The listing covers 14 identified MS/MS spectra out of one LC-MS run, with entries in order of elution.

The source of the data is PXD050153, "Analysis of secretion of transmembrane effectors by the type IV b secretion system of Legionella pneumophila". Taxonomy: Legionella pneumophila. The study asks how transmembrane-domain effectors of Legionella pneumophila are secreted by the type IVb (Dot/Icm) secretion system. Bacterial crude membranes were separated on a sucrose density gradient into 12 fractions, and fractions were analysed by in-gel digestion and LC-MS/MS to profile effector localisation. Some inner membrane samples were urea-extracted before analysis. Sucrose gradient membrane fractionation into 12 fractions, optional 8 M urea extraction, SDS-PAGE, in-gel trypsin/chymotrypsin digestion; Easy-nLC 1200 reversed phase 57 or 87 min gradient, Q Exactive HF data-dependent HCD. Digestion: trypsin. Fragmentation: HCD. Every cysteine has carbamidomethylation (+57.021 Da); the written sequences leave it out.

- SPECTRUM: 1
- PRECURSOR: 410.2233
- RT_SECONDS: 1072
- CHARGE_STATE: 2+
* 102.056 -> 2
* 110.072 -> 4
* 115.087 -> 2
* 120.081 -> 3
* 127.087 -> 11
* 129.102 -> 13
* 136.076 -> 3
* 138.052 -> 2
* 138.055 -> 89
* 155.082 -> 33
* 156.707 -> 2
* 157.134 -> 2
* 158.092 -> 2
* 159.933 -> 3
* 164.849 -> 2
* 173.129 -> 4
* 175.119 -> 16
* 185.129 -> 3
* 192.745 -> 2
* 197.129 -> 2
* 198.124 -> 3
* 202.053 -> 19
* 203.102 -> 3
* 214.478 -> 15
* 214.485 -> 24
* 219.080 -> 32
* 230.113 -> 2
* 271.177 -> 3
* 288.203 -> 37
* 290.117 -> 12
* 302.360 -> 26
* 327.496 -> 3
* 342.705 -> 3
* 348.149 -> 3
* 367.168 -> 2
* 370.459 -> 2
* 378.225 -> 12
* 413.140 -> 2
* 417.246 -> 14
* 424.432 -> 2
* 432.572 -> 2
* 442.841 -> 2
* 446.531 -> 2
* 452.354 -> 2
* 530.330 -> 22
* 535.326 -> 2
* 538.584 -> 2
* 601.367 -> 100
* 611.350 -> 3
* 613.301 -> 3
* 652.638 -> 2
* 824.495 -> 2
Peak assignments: 175.119: y1, 288.203: y2, 417.246: y3, 530.330: y4, 601.367: y5, 219.080: b2, 290.117: b3, 158.092: y1-NH3, 271.177: y2-NH3, 155.082: b2-CH4SO, 378.225: prec-CH4SO++, 157.134: AL-CO internal, 185.129: AL internal, 102.056: immonium E
Candidates:
1) AM[+15.9949]ALEIR (confident, 99%)

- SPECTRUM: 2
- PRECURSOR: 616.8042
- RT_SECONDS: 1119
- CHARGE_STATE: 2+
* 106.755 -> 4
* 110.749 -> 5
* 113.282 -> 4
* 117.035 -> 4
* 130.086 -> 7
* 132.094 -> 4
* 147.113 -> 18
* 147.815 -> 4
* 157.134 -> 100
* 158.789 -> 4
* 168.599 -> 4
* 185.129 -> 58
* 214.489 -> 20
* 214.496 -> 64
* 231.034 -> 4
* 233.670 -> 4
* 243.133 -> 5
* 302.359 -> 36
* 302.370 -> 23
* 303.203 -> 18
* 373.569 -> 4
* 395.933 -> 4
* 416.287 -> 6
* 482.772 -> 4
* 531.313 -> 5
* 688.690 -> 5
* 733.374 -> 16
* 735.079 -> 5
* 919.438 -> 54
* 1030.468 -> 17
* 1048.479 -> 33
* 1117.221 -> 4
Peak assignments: 147.113: y1, 303.203: y3, 416.287: y4, 531.313: y5, 733.374: y7, 919.438: y9, 1048.479: y10, 185.129: b2, 130.086: y1-NH3, 1030.468: y10-H2O, 157.134: a2, 243.133: LE internal
Candidates:
1) ALEGEDSDIGVK (confident, 99%)

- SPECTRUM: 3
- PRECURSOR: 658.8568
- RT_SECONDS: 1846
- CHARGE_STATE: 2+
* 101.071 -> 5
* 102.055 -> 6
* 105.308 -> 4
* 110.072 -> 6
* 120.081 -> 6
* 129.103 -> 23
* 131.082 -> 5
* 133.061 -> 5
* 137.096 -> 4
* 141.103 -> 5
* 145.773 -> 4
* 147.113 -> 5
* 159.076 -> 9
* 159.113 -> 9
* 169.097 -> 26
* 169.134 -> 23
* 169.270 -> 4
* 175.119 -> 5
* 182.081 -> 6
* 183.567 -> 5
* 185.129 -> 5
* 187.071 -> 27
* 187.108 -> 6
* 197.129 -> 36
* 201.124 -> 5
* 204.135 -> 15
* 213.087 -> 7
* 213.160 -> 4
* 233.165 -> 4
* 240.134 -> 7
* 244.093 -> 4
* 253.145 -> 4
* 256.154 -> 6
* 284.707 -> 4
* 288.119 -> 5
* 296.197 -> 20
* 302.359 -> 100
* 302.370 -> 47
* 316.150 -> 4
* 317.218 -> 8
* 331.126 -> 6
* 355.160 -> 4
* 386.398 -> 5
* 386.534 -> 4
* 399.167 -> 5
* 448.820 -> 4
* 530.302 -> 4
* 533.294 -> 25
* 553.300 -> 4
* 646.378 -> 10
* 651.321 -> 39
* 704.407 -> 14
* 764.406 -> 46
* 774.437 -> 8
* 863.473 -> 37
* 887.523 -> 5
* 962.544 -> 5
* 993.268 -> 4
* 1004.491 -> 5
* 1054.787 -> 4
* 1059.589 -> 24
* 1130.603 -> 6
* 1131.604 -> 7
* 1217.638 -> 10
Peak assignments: 147.113: y1, 204.135: y2, 317.218: y3, 533.294: y5, 646.378: y6, 774.437: y7, 887.523: y8, 1130.603: y11, 1217.638: y12, 187.108: b2, 129.103: y1-H2O, 169.097: b2-H2O, 240.134: b3-H2O, 159.113: a2, 244.093: AGD internal, 331.126: SAGD internal, 101.071: immonium Q, 102.055: immonium E, 1131.604: y11 iso1
Candidates:
1) VSAGDIQLSELGK (confident, 99%)

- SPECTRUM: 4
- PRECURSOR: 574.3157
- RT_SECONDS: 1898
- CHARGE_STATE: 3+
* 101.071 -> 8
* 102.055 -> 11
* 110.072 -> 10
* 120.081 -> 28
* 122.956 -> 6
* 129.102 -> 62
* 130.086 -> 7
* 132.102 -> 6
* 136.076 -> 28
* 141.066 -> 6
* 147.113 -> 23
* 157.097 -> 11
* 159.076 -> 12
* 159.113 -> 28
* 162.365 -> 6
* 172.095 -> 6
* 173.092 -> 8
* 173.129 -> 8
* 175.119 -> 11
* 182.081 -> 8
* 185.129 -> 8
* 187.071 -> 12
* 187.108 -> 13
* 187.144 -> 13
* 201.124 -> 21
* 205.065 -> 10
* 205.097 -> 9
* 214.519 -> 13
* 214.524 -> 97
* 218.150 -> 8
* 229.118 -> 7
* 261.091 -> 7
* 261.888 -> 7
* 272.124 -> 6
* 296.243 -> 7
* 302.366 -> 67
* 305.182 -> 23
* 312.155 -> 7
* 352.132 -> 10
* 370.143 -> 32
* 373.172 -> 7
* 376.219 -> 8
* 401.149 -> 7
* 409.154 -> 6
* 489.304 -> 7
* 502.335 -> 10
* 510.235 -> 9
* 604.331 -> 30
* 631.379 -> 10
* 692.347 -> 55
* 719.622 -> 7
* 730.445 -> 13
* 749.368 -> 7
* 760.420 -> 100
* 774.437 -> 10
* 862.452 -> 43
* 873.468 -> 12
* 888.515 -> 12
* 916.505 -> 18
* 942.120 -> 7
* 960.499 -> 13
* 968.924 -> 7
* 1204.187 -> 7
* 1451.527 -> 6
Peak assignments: 147.113: y1, 305.182: y3, 376.219: y4, 489.304: y5, 604.331: y6, 760.420: y8, 916.505: y10, 692.347: b7, 862.452: b9, 129.102: y1-H2O, 130.086: y1-NH3, 187.108: y2-NH3, 272.124: GVD internal, 101.071: immonium Q, 110.072: immonium H
Candidates:
1) ANLHQGAIGVGVDLATGK (confident, 99%)

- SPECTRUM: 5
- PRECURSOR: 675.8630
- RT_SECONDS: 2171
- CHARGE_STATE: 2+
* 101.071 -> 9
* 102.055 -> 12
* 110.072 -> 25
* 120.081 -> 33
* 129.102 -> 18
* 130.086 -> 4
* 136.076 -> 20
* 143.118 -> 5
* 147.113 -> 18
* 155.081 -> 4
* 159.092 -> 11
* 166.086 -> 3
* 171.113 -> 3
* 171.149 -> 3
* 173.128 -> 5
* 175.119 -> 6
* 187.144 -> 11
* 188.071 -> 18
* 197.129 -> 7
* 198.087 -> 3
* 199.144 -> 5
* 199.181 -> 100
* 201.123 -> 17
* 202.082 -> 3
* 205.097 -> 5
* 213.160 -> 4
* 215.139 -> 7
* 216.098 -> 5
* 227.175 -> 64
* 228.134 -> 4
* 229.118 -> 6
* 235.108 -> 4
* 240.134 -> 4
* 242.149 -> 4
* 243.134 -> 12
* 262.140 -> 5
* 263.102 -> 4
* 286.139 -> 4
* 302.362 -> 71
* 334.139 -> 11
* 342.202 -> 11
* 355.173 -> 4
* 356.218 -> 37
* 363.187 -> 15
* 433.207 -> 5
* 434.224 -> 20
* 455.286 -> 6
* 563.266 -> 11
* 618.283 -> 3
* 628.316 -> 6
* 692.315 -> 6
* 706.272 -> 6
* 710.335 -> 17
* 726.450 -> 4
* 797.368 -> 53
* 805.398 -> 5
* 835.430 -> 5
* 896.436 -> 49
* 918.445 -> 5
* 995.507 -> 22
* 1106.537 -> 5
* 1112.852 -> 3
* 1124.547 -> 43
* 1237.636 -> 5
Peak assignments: 147.113: y1, 262.140: y2, 363.187: y3, 434.224: y4, 563.266: y5, 710.335: y6, 797.368: y7, 896.436: y8, 995.507: y9, 1124.547: y10, 1237.636: y11, 227.175: b2, 356.218: b3, 455.286: b4, 129.102: y1-H2O, 130.086: y1-NH3, 1106.537: y10-H2O, 199.181: a2, 171.149: VV-CO internal, 199.144: VV internal, 201.123: EV-CO internal, 215.139: LE-CO internal, 229.118: EV internal, 235.108: SF internal, 243.134: LE internal, 342.202: LEV internal, 102.055: immonium E, 120.081: immonium F
Candidates:
1) LLEVVSFEATDK (confident, 99%)

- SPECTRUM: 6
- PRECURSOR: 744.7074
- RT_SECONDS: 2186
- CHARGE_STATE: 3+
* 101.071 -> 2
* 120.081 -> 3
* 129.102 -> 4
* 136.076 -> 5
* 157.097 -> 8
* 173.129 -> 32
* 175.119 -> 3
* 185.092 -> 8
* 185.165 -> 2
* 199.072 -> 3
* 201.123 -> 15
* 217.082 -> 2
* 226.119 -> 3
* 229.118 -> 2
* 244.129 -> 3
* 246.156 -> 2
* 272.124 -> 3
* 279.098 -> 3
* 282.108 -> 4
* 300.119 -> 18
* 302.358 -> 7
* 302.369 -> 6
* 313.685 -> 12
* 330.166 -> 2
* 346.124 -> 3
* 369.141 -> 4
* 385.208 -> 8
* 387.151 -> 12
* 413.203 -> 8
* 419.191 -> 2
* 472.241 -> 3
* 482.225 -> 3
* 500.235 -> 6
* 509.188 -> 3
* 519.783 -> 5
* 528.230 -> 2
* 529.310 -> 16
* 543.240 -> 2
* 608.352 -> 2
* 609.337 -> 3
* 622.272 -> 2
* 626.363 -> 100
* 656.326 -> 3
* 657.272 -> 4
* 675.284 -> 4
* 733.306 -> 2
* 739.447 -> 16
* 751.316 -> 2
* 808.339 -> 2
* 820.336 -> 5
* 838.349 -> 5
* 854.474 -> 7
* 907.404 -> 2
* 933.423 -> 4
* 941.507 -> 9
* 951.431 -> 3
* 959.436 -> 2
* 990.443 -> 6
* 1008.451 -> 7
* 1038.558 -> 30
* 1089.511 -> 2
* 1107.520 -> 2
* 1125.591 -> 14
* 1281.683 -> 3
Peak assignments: 175.119: y1, 246.156: y2, 529.310: y5, 626.363: y6, 313.685: y6++, 739.447: y7, 854.474: y8, 941.507: y9, 1038.558: y10, 519.783: y10++, 1125.591: y11, 1281.683: y13, 201.123: b2, 330.166: b3, 675.284: b6, 838.349: b7, 951.431: b8, 1008.451: b9, 1107.520: b10, 608.352: y6-H2O, 609.337: y6-NH3, 528.230: b5-H2O, 657.272: b6-H2O, 820.336: b7-H2O, 933.423: b8-H2O, 990.443: b9-H2O, 1089.511: b10-H2O, 173.129: a2, 129.102: GV-CO internal, 157.097: GV internal, 185.092: SP internal, 199.072: ES-H2O internal, 217.082: ES internal, 226.119: GVS-H2O internal, 229.118: VE internal, 244.129: GVS internal, 272.124: SPS internal, 282.108: PSD-H2O internal, 300.119: PSD internal, 346.124: ESE internal, 387.151: SPSD internal, 413.203: PSDL internal, 509.188: SEEY internal, 136.076: immonium Y
Candidates:
1) TVESEEYLGVSPSDLPPSVAR (confident, 99%)

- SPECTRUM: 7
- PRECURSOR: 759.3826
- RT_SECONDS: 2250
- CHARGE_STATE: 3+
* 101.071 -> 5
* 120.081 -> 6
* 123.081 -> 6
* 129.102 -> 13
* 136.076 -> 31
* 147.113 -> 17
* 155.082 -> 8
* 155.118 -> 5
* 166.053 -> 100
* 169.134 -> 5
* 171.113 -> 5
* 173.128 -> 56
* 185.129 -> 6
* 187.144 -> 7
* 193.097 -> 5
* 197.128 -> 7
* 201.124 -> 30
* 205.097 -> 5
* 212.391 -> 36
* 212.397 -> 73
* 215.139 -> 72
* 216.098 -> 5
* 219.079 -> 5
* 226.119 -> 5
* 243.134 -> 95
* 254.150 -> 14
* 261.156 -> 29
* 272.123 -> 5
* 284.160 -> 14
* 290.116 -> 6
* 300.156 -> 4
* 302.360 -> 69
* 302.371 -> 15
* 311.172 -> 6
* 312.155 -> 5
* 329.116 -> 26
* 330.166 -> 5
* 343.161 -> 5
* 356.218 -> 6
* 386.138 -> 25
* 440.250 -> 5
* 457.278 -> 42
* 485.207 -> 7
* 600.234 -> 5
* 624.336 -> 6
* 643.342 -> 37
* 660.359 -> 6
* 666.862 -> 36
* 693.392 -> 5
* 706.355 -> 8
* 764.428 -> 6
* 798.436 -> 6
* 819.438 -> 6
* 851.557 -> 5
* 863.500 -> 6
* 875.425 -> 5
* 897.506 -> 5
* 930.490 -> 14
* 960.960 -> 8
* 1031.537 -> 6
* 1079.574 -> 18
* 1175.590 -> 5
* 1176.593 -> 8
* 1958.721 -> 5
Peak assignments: 147.113: y1, 261.156: y2, 706.355: y6, 819.438: y7, 960.960: y16++, 243.134: b2, 356.218: b3, 129.102: y1-H2O, 457.278: y4-CH4SO, 215.139: a2, 101.071: immonium Q, 136.076: immonium Y
Candidates:
1) LEITSLNEEYQHLNALM[+15.9949]NK (fairly confident, 90%)

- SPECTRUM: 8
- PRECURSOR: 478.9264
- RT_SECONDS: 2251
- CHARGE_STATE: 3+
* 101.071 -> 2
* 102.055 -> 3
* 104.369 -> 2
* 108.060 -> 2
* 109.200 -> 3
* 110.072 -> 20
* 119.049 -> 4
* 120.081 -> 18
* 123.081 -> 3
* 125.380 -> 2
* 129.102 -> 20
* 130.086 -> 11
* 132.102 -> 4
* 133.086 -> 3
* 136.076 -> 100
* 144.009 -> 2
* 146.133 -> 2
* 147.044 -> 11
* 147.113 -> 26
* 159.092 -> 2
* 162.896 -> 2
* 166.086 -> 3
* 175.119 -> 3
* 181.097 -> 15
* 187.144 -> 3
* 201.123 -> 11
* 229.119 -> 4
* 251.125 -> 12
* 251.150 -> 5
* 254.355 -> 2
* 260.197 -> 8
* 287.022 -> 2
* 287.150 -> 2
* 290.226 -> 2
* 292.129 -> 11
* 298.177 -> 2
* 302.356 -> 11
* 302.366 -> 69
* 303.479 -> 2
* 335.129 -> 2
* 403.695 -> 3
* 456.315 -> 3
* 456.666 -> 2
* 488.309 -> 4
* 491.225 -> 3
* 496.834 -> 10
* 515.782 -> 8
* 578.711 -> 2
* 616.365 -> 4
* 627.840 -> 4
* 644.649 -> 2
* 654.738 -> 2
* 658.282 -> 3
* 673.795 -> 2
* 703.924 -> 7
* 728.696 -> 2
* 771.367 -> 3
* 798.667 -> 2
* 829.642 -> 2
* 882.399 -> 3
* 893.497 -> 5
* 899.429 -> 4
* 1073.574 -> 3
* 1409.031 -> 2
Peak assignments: 147.113: y1, 260.197: y2, 187.144: y3++, 488.309: y4, 893.497: y7, 515.782: y8++, 292.129: b2, 129.102: y1-H2O, 130.086: y1-NH3, 627.840: y10-NH3++, 201.123: LD-CO internal, 229.119: LD internal, 251.150: IH internal, 101.071: immonium Q, 102.055: immonium E, 110.072: immonium H, 136.076: immonium Y
Candidates:
1) YQIHEYLDIIK (confident, 99%)

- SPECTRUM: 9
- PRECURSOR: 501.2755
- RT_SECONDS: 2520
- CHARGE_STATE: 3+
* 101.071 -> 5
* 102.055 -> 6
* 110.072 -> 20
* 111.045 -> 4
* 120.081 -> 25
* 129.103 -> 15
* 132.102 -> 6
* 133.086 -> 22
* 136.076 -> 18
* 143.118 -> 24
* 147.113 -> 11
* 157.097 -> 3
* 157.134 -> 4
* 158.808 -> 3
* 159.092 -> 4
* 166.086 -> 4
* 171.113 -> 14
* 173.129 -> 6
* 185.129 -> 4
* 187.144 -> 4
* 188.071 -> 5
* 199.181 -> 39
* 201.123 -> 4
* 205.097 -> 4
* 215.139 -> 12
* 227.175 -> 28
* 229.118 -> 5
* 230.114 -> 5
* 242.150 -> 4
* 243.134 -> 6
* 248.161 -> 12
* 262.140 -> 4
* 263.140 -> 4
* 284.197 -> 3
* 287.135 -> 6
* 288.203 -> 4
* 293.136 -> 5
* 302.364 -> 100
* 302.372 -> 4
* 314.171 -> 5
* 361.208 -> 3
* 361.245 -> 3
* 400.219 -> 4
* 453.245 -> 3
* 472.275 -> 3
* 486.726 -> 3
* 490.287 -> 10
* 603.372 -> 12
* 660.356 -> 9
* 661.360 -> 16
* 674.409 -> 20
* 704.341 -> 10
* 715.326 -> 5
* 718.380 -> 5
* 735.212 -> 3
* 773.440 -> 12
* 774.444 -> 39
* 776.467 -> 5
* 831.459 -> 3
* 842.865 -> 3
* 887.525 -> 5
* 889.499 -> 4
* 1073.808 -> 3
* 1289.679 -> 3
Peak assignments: 147.113: y1, 248.161: y2, 361.245: y3, 490.287: y4, 603.372: y5, 674.409: y6, 230.114: b2, 287.135: b3, 400.219: b4, 715.326: b7, 129.103: y1-H2O, 472.275: y4-H2O, 453.245: b5-H2O, 101.071: immonium Q, 102.055: immonium E
Candidates:
1) TQGIAEDLALEITK (fairly confident, 90%)

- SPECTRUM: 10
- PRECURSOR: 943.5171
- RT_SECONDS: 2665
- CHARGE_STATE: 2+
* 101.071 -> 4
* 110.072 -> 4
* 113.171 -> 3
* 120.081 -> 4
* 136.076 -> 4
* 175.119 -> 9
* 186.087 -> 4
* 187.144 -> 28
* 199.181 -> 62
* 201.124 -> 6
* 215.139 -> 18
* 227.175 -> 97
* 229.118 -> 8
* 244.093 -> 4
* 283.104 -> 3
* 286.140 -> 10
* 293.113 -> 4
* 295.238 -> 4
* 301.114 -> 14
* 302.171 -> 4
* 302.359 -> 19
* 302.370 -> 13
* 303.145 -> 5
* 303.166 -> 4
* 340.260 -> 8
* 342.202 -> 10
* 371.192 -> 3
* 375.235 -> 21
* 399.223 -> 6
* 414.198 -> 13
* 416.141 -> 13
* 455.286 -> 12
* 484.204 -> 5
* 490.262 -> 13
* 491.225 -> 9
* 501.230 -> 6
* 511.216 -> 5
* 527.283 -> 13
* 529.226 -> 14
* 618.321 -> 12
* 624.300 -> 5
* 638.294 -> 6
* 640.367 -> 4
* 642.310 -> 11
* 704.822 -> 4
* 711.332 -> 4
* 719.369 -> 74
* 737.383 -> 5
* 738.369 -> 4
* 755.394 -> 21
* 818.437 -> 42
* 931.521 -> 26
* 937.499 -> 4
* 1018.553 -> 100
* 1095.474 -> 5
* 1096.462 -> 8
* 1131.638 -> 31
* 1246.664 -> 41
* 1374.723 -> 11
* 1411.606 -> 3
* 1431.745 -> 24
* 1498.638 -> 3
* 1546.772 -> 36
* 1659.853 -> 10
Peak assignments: 175.119: y1, 375.235: y3, 490.262: y4, 618.321: y5, 719.369: y6, 818.437: y7, 931.521: y8, 1018.553: y9, 1131.638: y10, 1246.664: y11, 1374.723: y12, 1431.745: y13, 1546.772: y14, 1659.853: y15, 227.175: b2, 340.260: b3, 455.286: b4, 640.367: b6, 755.394: b7, 737.383: b7-H2O, 738.369: b7-NH3, 937.499: b9-H2O, 199.181: a2, 186.087: GQ internal, 201.124: IS internal, 229.118: ID internal, 244.093: QD internal, 286.140: IDG internal, 301.114: DGQ internal, 342.202: LID internal, 399.223: LIDG internal, 414.198: IDGQ internal, 416.141: DGQD internal, 101.071: immonium Q
Candidates:
1) ILIDGQDISLVTQDSLR (confident, 99%)

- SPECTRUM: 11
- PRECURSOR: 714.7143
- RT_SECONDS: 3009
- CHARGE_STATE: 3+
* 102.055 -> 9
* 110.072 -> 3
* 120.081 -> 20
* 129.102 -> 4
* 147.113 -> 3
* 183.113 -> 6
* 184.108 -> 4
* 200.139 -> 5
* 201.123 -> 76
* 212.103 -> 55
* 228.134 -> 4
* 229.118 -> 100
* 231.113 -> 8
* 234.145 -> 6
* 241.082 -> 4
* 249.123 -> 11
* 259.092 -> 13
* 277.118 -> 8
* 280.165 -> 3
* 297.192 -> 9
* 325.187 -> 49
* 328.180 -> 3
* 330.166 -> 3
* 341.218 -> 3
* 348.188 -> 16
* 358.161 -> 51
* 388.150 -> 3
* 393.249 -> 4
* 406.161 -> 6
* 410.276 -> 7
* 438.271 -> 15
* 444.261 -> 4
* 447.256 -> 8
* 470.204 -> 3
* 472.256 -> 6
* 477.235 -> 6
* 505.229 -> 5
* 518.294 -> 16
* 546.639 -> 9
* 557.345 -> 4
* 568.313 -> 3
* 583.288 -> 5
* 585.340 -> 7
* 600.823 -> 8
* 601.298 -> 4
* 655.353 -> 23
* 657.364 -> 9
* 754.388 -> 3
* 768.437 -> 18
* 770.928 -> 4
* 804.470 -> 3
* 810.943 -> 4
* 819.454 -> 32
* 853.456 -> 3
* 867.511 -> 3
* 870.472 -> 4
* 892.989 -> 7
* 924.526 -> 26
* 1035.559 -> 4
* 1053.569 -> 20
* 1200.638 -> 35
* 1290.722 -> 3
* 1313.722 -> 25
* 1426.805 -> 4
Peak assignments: 147.113: y1, 234.145: y2, 348.188: y3, 447.256: y4, 518.294: y5, 655.353: y6, 328.180: y6++, 768.437: y7, 867.511: y8, 924.526: y9, 1053.569: y10, 1200.638: y11, 600.823: y11++, 1313.722: y12, 657.364: y12++, 1426.805: y13, 770.928: y14++, 819.454: y15++, 892.989: y16++, 229.118: b2, 358.161: b3, 505.229: b4, 129.102: y1-H2O, 1035.559: y10-H2O, 810.943: y15-NH3++, 201.123: a2, 330.166: a3, 477.235: a4, 184.108: PN-CO internal, 200.139: NI-CO internal, 212.103: PN internal, 228.134: NI internal, 241.082: EE-H2O internal, 249.123: EF-CO internal, 259.092: EE internal, 277.118: EF internal, 325.187: PNI internal, 341.218: NIL internal, 388.150: EEF-H2O internal, 406.161: EEF internal, 438.271: PNIL internal, 472.256: FPNI internal, 585.340: PNILF internal, 102.055: immonium E, 110.072: immonium H, 120.081: immonium F
Candidates:
1) VEEFPNILFEGVIHAVNSK (confident, 99%)

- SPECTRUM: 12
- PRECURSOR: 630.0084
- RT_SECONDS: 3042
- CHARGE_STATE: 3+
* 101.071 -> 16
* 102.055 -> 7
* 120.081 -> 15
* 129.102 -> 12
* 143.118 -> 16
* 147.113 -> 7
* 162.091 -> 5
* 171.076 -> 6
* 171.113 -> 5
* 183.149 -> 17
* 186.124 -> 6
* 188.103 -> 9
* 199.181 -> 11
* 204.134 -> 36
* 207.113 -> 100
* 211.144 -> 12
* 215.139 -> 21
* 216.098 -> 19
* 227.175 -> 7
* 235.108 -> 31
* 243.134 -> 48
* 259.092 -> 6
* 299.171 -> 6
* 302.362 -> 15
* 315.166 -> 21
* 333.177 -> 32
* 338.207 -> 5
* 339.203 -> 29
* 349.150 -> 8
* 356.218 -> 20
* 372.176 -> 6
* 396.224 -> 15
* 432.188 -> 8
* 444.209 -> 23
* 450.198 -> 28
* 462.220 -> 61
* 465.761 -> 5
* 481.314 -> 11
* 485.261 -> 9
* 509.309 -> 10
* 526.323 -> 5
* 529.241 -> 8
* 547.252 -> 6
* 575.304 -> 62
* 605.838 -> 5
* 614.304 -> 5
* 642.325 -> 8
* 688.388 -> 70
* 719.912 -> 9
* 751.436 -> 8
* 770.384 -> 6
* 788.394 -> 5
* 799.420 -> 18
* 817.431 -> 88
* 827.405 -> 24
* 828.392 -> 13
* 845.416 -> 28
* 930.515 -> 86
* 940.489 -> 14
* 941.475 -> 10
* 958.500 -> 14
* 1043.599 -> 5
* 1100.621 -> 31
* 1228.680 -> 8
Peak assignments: 147.113: y1, 204.134: y2, 333.177: y3, 462.220: y4, 575.304: y5, 688.388: y6, 817.431: y7, 930.515: y8, 465.761: y8++, 1043.599: y9, 1100.621: y10, 1228.680: y11, 719.912: y13++, 235.108: b2, 349.150: b3, 450.198: b4, 547.252: b5, 788.394: b7, 845.416: b8, 958.500: b9, 129.102: y1-H2O, 186.124: y2-H2O, 315.166: y3-H2O, 444.209: y4-H2O, 799.420: y7-H2O, 605.838: y11-H2O++, 432.188: b4-H2O, 529.241: b5-H2O, 642.325: b6-H2O, 770.384: b7-H2O, 827.405: b8-H2O, 828.392: b8-NH3, 940.489: b9-H2O, 941.475: b9-NH3, 207.113: a2, 143.118: GI-CO internal, 171.113: GI internal, 183.149: PL-CO internal, 188.103: NT-CO internal, 199.181: II-CO internal, 211.144: PL internal, 215.139: IE-CO internal, 216.098: NT internal, 227.175: II internal, 243.134: IE internal, 259.092: EE internal, 299.171: LQG internal, 338.207: IIE-H2O internal, 339.203: PLQ internal, 356.218: IIE internal, 372.176: IEE internal, 396.224: PLQG internal, 485.261: ELIE internal, 509.309: PLQGI internal, 101.071: immonium Q, 102.055: immonium E, 120.081: immonium F
Candidates:
1) SFNTPLQGIIELIEEGK (confident, 99%)

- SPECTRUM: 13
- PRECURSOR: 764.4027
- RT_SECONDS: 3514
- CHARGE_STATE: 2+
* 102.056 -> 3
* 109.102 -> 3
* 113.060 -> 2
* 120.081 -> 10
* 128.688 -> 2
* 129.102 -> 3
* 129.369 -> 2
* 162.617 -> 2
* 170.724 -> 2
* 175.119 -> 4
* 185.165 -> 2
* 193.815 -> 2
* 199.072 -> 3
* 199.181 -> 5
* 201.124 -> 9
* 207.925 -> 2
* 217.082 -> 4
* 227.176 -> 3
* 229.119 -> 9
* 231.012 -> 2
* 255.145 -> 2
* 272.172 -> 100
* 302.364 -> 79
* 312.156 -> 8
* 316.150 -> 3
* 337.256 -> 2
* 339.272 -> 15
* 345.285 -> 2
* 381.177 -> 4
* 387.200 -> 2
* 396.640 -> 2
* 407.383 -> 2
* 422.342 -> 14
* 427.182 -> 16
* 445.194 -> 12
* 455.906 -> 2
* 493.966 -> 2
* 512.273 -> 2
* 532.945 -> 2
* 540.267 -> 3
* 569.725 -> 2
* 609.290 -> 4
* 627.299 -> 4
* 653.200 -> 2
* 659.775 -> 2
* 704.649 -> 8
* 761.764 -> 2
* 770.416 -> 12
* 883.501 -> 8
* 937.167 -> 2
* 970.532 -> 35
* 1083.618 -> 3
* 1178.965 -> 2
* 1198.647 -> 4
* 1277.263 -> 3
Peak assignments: 175.119: y1, 272.172: y2, 387.200: y3, 770.416: y7, 883.501: y8, 970.532: y9, 1083.618: y10, 1198.647: y11, 217.082: b2, 445.194: b4, 255.145: y2-NH3, 199.072: b2-H2O, 312.156: b3-H2O, 427.182: b4-H2O, 540.267: b5-H2O, 627.299: b6-H2O, 102.056: a1, 201.124: SL internal, 229.119: LD internal, 316.150: SLD internal
Candidates:
1) ESLDISINLGVDPR (confident, 99%)

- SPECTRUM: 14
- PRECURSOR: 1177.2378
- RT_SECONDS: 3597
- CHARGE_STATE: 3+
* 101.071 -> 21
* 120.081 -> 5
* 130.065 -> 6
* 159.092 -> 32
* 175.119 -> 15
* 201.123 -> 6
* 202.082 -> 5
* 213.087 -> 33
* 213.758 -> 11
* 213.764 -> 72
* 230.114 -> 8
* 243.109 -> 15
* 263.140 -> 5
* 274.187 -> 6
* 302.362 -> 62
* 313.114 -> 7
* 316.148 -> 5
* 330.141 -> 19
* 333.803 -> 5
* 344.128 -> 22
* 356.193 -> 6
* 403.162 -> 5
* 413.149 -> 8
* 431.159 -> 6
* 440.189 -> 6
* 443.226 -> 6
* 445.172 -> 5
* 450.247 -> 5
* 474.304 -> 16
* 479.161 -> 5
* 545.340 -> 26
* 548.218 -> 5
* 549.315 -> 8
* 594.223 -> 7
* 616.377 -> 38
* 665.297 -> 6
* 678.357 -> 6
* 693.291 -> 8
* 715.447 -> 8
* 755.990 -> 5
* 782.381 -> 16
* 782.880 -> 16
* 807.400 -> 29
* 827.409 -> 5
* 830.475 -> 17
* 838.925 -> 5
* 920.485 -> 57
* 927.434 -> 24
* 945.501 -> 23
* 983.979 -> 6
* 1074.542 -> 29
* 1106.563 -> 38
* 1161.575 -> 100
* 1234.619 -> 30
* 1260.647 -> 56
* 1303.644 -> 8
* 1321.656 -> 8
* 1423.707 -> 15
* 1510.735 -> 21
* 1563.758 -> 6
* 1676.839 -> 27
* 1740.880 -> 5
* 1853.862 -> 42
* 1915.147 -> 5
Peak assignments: 175.119: y1, 274.187: y2, 474.304: y4, 545.340: y5, 616.377: y6, 715.447: y7, 830.475: y8, 945.501: y9, 1074.542: y10, 1161.575: y11, 1260.647: y12, 1423.707: y13, 1510.735: y14, 1853.862: y17, 927.434: y17++, 983.979: y18++, 450.247: b5, 549.315: b6, 678.357: b7, 807.400: b8, 920.485: b9, 1106.563: b10, 1234.619: b11, 1321.656: b12, 1563.758: b14, 782.381: b14++, 1676.839: b15, 838.925: b15++, 1303.644: b12-H2O, 201.123: SL internal, 202.082: SN internal, 213.087: PD internal, 230.114: AAS internal, 243.109: NQ internal, 263.140: YV internal, 316.148: VSE internal, 330.141: QSN internal, 344.128: PDM internal, 356.193: NQL internal, 431.159: PDMS internal, 443.226: SNQL internal, 594.223: PDMSY internal, 693.291: PDMSYV internal, 101.071: immonium Q, 159.092: immonium W, 782.880: b14++ iso1
Candidates:
1) AAGIHVEELWQSNQLPDMSYVSEDDVAASLVR (confident, 99%)